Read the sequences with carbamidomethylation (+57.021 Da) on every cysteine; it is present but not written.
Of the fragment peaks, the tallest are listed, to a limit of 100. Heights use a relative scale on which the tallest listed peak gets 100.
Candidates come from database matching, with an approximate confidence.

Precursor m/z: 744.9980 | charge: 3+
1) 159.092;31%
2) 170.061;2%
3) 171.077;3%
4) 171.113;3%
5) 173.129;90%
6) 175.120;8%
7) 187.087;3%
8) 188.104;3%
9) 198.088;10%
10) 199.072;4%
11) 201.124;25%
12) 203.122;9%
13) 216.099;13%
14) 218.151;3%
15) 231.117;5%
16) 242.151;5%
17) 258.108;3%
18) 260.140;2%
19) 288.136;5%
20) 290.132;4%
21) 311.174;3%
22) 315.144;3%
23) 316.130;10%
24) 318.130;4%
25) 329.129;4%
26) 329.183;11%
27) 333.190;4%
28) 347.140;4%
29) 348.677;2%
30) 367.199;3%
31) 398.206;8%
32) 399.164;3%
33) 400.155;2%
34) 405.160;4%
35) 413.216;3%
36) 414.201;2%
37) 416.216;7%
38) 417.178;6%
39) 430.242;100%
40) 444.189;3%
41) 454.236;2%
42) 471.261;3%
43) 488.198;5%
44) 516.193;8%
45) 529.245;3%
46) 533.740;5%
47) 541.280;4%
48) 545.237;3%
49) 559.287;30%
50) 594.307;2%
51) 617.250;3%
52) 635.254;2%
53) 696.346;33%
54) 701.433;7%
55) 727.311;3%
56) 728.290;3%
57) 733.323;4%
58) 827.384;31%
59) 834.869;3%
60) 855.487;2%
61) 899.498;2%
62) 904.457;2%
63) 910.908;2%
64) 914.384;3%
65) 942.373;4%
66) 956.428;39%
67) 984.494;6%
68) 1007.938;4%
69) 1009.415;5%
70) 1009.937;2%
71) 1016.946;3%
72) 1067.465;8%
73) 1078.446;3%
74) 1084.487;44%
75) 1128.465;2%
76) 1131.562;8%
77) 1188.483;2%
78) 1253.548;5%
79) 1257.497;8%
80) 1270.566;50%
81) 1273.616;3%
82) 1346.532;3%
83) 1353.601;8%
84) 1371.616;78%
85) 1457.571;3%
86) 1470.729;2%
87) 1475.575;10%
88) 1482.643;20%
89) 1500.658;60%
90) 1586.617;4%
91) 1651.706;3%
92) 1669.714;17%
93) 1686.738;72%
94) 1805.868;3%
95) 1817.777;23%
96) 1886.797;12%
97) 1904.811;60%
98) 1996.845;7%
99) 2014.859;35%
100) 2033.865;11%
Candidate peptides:
  SLQSMWETWQEMHEPGTR 0.99
Modified residues: none; Formula: C96H141N27O31S2; Theoretical neutral mass: 2231.9728 Da; Cleavages seen: 15 of 17; Measured neutral mass: 2231.972 Da; Stretches of unproven order: S1-L2, G16-T17
Ion assignments: 159.092 (imm W), 173.129 (a2), 175.120 (y1), 188.104 (int QS-CO), 198.088 (int QS-H2O), 201.124 (b2), 216.099 (int QS), 242.151 (int LQ), 258.108 (int QE), 260.140 (int TW-CO), 288.136 (int TW), 290.132 (int MW-CO), 311.174 (b3-H2O), 315.144 (int WQ), 316.130 (int WE), 318.130 (int MW), 329.129 (int QSM-H2O), 329.183 (b3), 333.190 (y3), 347.140 (int QSM), 348.677 (y6^2), 398.206 (b4-H2O), 399.164 (int WET-H2O), 405.160 (int SMW), 413.216 (y4-NH3), 414.201 (y7^2), 416.216 (b4), 417.178 (int WET), 430.242 (y4), 444.189 (int WQE), 529.245 (b5-H2O), 533.740 (y9-H2O^2), 541.280 (y5-H2O), 545.237 (int ETWQ), 559.287 (y5), 696.346 (y6), 827.384 (y7), 834.869 (y13-H2O^2), 956.428 (y8), 1007.938 (y16-H2O^2), 1016.946 (y16^2), 1067.465 (y9-NH3), 1084.487 (y9), 1253.548 (y10-NH3), 1270.566 (y10), 1353.601 (y11-H2O), 1371.616 (y11), 1482.643 (y12-H2O), 1500.658 (y12), 1669.714 (y13-NH3), 1686.738 (y13), 1817.777 (y14), 1886.797 (y15-H2O), 1904.811 (y15), 2014.859 (y16-H2O)

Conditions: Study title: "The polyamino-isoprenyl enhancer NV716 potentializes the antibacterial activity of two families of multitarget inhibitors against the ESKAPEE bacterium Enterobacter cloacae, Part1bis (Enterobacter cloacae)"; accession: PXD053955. Sample organism: Enterobacter cloacae. Conditions of this sample: strain: ATCC 23355; material: cell lysate; extract: streptavidin enrichment of click-labelled proteins. Proteins were digested with trypsin. MS used: Q Exactive Plus. Fragment peaks have been charge-reduced to 1+ wherever their charge could be determined.